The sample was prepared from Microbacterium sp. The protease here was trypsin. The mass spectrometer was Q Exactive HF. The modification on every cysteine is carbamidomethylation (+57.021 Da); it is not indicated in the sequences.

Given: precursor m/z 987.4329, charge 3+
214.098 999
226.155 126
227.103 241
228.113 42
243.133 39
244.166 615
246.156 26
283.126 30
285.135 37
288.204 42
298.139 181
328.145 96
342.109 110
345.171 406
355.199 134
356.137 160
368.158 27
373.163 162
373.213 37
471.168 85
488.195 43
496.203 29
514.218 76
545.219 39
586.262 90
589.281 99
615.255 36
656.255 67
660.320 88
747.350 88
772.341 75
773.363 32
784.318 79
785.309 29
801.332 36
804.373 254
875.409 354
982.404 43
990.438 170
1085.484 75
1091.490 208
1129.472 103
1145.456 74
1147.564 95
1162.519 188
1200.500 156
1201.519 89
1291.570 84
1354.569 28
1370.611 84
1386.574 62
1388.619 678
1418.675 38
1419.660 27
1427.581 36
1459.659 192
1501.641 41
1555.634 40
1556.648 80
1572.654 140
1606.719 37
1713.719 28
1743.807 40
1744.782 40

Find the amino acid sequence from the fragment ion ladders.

Since the precursor at m/z 987.4329 has charge 3+, its neutral mass is 2959.277 Da.

From the C-terminus, the y series, with water plus one proton (19.018) as its origin:
y2 244.166: +225.148 = a mass that would fit K + P
y3 373.213: +129.047 = E
y5 589.281: +216.068 = a mass that would fit D + T, or E + S
y6 660.320: +71.039 = A
y7 747.350: +87.030 = S
y8 804.373: +57.023 = G
y9 875.409: +71.036 = A
y10 990.438: +115.029 = D
y11 1091.490: +101.052 = T
y12 1162.519: +71.029 = A
y13 1291.570: +129.051 = E
y14 1388.619: +97.049 = P
y15 1459.659: +71.040 = A
y16 1606.719: +147.060 = F
From the final y ion to the whole peptide (MH+): 1353.57 = a gap, left open

b series (read from the N-terminus; start 1.007, a proton):
b2 373.163: +372.156 = a gap consistent with W + W
b3 488.195: +115.032 = D
b4 545.219: +57.024 = G
b6 801.332: +256.113 = a gap consistent with Q + Q
b? 1354.569: +553.237 = a gap, left open
b? 1501.641: +147.072 = F

So far the sequence reads <gap 372.156>DG<gap 256.113><gap 553.237>FAPEATDAGSA<gap 216.068>E<gap 225.148>, with masses in place of the unread parts.

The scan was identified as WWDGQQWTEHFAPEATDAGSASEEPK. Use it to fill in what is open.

372.156 = WW (calculated 372.159)
256.113 = QQ (calculated 256.117)
553.237 = WTEH (calculated 553.228)
216.068 = SE (calculated 216.075)
225.148 = PK (calculated 225.148)
Calculated mass 2959.269 Da; observed 2959.277 Da.

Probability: 99%
Labelled peaks: y14 (1388.619) | y2 (244.166) | a2 (345.171) | y9 (875.409) | y8 (804.373) | int. PE (227.103) | y11 (1091.490) | y15 (1459.659) | y12 (1162.519) | int. APE (298.139) | y10 (990.438) | b2 (373.163) | b12 (1572.654) | y3-H2O (355.199) | y2-H2O (226.155) | y5 (589.281) | y6 (660.320) | y7 (747.350) | y14-H2O (1370.611) | y13 (1291.570) | b6-NH3 (784.318) | int. PEATD (514.218) | b5-NH3 (656.255) | b3 (488.195) | b11 (1501.641) | b12-NH3 (1555.634) | y17 (1743.807) | b4 (545.219) | y16 (1606.719) | y3 (373.213) | int. HF (285.135) | b6 (801.332) | b10 (1354.569) | int. TEH (368.158)